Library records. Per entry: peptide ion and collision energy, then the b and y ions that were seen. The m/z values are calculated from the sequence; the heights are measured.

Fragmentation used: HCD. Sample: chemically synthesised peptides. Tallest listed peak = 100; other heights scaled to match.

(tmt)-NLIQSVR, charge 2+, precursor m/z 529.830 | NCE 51
175.12 62 y1
274.19 9 y2
344.21 92 b1
361.22 7 y3
457.30 100 b2
489.28 7 y4
570.38 38 b3
602.36 5 y5
698.44 12 b4
715.45 3 y6
785.47 1 b5

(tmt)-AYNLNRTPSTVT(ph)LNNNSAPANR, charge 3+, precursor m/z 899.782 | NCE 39
175.12 92 y1
229.13 13 y4++
289.16 14 y2
301.21 83 b1
360.20 6 y3
422.21 5 y8++
457.25 100 y4
464.27 42 b2
481.27 52 b6++
528.29 41 y5
531.80 15 b7++
578.31 74 b3
615.32 35 y6
623.84 18 b9++
674.36 38 b10++
691.40 45 b4
723.90 15 b11++
729.36 22 y7
805.44 33 b5
843.41 27 y8
957.45 49 y9
1070.53 38 y10

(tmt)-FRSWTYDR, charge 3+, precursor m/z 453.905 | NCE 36
175.12 100 y1
267.17 23 b2++
290.15 11 y2
310.69 5 b3++
377.24 10 b1
403.73 4 b4++
453.21 38 y3
492.24 3 y7++
533.34 1 b2
535.78 9 b6++
554.26 54 y4
593.30 47 b7++
620.37 3 b3
740.34 14 y5
827.37 19 y6
907.50 3 b5

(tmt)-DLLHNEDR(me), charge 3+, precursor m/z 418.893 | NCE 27
189.13 28 y1
304.16 9 y2
342.66 58 y5++
345.20 21 b1
354.72 34 b4++
399.20 4 y6++
411.74 18 b5++
433.20 23 y3
455.74 6 y7++
458.28 59 b2
476.26 6 b6++
533.77 19 b7++
547.25 95 y4
571.37 100 b3
684.31 15 y5
708.42 3 b4

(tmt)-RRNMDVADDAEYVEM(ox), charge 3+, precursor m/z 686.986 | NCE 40
166.05 100 y1
295.10 8 y2
386.27 3 b1
394.23 5 b4++
451.75 56 b5++
501.28 4 b6++
536.80 9 b7++
542.37 3 b2
594.31 57 b8++
651.82 81 b9++
687.34 26 b10++
751.86 53 b11++
833.40 6 b12++

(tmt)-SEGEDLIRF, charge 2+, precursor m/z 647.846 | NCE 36
166.09 9 y1
317.20 6 b1
322.19 4 y2
435.27 2 y3
446.24 9 b2
503.27 4 b3
548.36 37 y4
565.31 12 b8++
632.31 12 b4
663.38 7 y5
747.34 100 b5
849.45 11 y7
860.42 44 b6
973.50 16 b7
978.49 4 y8

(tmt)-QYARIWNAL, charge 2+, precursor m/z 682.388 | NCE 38
132.10 13 y1
159.09 94 immonium W
203.14 20 y2
317.18 8 y3
358.23 64 b1
374.72 61 b4++
431.26 9 b5++
521.29 33 b2
524.30 20 b6++
581.32 100 b7++
592.33 28 b3
616.35 7 y5
616.84 41 b8++
748.43 8 b4
772.45 7 y6
843.48 24 y7
861.51 7 b5
1006.55 46 y8
1047.59 6 b6
1161.64 8 b7

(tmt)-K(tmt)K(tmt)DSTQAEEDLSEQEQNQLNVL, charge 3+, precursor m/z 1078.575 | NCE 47
132.10 3 y1
231.17 9 y2
472.85 6 b2++
530.36 100 b3++
573.88 9 b4++
587.43 17 b1
624.40 13 b5++
688.43 42 b6++
723.95 20 b7++
788.47 30 b8++
852.99 17 b9++
910.50 92 b10++
944.69 2 b2
967.05 6 b11++
1010.56 3 b12++
1059.71 10 b3
1075.08 3 b13++
1146.74 2 b4
1247.79 1 b5
1375.85 1 b6

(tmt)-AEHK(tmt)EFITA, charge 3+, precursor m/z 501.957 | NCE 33
191.10 35 y2
284.16 14 b3++
430.25 9 b2
462.79 24 b4++
527.31 61 b5++
600.84 100 b6++
657.38 32 b7++

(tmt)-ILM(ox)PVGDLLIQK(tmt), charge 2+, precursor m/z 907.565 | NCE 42
343.25 100 b1
376.28 38 y1
456.34 69 b2
504.33 40 y2
603.37 11 b3
617.42 22 y3
730.50 10 y4
843.59 10 y5
958.61 2 y6
971.54 3 b7
1015.63 8 y7
1084.63 1 b8
1114.70 2 y8
1211.76 9 y9

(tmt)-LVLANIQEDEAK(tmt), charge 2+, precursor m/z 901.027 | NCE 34
343.25 87 b1
376.28 43 y1
442.32 100 b2
447.31 40 y2
555.41 69 b3
576.36 53 y3
626.44 48 b4
691.38 23 y4
740.49 44 b5
820.42 17 y5
853.57 27 b6
948.48 30 y6
981.63 10 b7
1061.57 13 y7
1110.67 6 b8
1175.61 19 y8
1225.70 11 b9
1246.65 20 y9
1354.74 5 b10
1359.73 16 y10
1425.78 3 b11
1458.80 7 y11

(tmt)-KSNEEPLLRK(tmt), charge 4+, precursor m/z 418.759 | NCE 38
266.69 4 y2++
285.87 2 y5+++
323.23 6 y3++
376.28 29 y1
379.78 12 y4++
428.30 100 y5++
445.30 13 b2
492.82 12 y6++
557.35 15 y7++
559.34 11 b3
614.37 5 y8++
688.38 4 b4

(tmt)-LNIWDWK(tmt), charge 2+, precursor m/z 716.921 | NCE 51
343.25 72 b1
376.28 30 y1
457.30 100 b2
562.36 29 y2
570.38 10 b3
677.38 5 y3
756.46 2 b4
863.46 2 y4
871.49 5 b5